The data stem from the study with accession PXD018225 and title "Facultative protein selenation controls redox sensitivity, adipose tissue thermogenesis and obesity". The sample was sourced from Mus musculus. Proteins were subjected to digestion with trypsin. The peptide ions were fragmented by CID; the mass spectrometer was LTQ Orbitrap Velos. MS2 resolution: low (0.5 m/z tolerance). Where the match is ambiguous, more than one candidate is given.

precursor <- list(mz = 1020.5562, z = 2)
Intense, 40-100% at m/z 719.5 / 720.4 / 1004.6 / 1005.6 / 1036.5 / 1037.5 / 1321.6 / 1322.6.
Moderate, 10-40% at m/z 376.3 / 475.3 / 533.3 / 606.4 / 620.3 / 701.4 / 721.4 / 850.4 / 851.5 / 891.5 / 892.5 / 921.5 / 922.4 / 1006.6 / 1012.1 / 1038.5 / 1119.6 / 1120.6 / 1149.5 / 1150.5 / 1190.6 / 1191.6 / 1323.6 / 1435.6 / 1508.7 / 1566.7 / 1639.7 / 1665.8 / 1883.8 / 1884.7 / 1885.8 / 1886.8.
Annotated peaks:
| m/z | ion |
|---|---|
| 376.3 | y1 |
| 475.3 | y2 |
| 533.3 | b3 |
| 606.4 | y3 |
| 620.3 | b4 |
| 701.4 | b5-18 or y4-18 |
| 719.5 | y4 |
| 720.4 | y4 M+1 |
| 850.4 | b6 |
| 891.5 | y6 |
| 921.5 | b7 |
| 1004.6 | y7 |
| 1036.5 | b8 |
| 1119.6 | y8 |
| 1149.5 | b9 |
| 1190.6 | y9 |
| 1321.6 | y10 or b11 |
Putative peptide: [TMT6plex]-TAMSVMADLGDLMVK[TMT6plex]
Posterior probability: 99%
Modifications: a TMT 6/10/11-plex tag on the N-terminus and a TMT 6/10/11-plex tag on K15
Monoisotopic mass: 2039.0871 Da
Intensity explained: 49%
Protein match: 1-acyl-sn-glycerol-3-phosphate acyltransferase beta (Agpat2, Q8K3K7)
Protein positions: 148-162
Measured neutral mass: 2039.098 Da